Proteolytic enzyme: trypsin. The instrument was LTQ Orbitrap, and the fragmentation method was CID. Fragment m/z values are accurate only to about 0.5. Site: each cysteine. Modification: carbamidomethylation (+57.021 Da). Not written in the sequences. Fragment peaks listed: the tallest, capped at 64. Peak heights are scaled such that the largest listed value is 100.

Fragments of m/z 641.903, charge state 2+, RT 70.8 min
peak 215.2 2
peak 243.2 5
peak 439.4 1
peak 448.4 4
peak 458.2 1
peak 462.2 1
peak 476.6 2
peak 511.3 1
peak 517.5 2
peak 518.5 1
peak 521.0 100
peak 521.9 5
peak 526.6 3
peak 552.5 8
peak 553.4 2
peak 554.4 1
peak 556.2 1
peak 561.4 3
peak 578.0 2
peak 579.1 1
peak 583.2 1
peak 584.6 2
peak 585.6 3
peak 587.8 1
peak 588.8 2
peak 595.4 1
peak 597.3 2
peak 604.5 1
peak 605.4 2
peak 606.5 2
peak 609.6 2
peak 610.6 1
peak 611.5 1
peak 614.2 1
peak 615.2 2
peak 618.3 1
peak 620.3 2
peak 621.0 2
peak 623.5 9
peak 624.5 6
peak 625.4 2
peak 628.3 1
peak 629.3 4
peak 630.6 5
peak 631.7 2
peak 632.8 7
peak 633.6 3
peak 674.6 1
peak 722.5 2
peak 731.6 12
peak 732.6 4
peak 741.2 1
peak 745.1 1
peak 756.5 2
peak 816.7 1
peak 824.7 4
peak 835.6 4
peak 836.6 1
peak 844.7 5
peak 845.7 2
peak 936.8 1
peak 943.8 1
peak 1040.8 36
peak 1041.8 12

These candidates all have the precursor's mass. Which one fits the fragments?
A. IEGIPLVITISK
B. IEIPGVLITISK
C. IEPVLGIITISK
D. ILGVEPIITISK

Answer: C

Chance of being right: 99%
Explained peaks: 448.4 is y4, 561.4 is y5, 731.6 is y7, 844.7 is y8, 1040.8 is y10, 521.0 is y10^2, 585.6 is y11^2, 243.2 is b2, 552.5 is b5, 722.5 is b7, 835.6 is b8, 553.4 is b5 iso1, 732.6 is y7 iso1, 836.6 is b8 iso1, 845.7 is y8 iso1, 1041.8 is y10 iso1